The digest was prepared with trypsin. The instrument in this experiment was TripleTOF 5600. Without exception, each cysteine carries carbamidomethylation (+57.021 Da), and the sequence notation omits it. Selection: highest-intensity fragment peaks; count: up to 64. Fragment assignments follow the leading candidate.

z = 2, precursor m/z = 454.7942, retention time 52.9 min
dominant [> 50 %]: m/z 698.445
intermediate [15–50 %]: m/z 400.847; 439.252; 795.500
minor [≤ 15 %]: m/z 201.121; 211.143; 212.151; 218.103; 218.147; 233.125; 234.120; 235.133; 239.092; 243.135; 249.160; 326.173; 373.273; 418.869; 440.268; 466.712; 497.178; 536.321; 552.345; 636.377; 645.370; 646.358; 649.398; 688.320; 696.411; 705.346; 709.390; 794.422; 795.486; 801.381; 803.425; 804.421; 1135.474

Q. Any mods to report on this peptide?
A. No modifications to list.

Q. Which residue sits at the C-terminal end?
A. Lysine, written K.

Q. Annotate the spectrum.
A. 373.273 (y3 +LIK) | 698.445 (y6 +PVE) | 795.500 (y7 +P) | 211.143 (b2 +LP) | 649.398 (b6) | 243.135 (internal EL) | 326.173 (internal PVE) | 439.252 (internal PVEL)

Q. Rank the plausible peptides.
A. LPPVELIK - 0.95